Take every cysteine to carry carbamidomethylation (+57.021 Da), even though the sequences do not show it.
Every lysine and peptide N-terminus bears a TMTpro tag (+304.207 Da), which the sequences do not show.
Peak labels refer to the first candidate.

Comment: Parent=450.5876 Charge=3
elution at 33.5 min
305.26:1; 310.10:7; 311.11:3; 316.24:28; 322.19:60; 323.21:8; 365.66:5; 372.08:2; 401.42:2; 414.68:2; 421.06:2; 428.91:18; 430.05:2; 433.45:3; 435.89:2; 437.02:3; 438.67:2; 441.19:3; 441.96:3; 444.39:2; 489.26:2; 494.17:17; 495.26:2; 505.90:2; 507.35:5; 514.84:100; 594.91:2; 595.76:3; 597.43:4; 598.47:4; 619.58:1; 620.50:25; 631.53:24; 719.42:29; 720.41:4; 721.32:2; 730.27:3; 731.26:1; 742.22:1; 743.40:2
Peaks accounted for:
m/z 514.84: b7^2
m/z 322.19: y2
m/z 719.42: b4
m/z 316.24: y5^2
m/z 620.50: b3
m/z 631.53: y5
m/z 428.91: b5^2
m/z 494.17: y4
m/z 507.35: b2
m/z 365.66: y6^2
m/z 720.41: b4 iso1
m/z 730.27: y6
m/z 495.26: y4 iso1
m/z 731.26: y6 iso1
Candidate sequences:
1. TTLVHGDFR, 99%
Modifications: only the fixed ones
Precursor error: -1.0 ppm
Share of listed intensity explained: 83%
Cleavages seen: 5 of 8
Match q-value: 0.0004
Protein's organism: Mus musculus

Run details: The sample originates from Mus musculus. Experimental condition: material: liver; mixed channels: liver from 8 mouse strains (129S1/SvImJ, A/J, C57BL/6J, CAST/EiJ, NOD/ShiLtJ, NZO/HlLtJ, PWK/PhJ, WSB/EiJ). The digesting enzyme was trypsin. Instrument: Orbitrap Eclipse; fragmentation: CID. Low-resolution MS/MS; allow 0.5 m/z on fragment masses.